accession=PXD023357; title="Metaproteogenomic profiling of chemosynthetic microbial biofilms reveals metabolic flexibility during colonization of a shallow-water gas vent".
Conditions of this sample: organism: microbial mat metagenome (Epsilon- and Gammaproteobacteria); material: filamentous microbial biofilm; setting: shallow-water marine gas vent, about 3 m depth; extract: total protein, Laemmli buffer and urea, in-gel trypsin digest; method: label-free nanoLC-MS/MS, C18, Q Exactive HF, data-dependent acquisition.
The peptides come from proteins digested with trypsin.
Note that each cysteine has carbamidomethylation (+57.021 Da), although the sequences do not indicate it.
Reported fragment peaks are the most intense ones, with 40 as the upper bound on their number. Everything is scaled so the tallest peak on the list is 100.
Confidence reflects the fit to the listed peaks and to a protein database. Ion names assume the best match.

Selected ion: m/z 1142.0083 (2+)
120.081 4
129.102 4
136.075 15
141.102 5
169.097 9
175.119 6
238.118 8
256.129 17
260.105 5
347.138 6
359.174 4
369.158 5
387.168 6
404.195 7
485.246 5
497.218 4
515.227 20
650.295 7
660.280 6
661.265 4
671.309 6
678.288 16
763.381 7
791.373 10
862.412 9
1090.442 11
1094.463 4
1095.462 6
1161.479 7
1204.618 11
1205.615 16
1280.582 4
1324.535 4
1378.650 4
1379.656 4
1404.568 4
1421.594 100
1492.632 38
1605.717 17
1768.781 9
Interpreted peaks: 1421.59 [y12], 1492.63 [y13], 1605.72 [y14], 256.13 [b3], 678.29 [b6], 136.08 [immonium Y], 1090.44 [y9], 791.37 [b7], 862.41 [b8], 169.10 [b2], 238.12 [b3-H2O], 650.30 [a6], 1161.48 [y10], 763.38 [a7], 175.12 [y1], 671.31 [y5], 660.28 [b6-H2O], 141.10 [a2], 260.11 [internal-AMG], 485.25 [y3], 1324.54 [y11], 661.27 [b6-NH3], 120.08 [immonium F], 1404.57 [y12-NH3]
Shortlist:
* PASM[Oxidation]QFLAPYAGCAMGEYFR 99%
Monoisotopic mass: 2281.9959 Da; Error: +2.7 ppm; Share of listed intensity explained: 74%; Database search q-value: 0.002; Precursor neutral mass: 2282.002 Da; Termini: one end was not made by the enzyme; Order not shown by the fragments: P1-A2, M4-F6, G12-M15, G16-E17, Y18-F19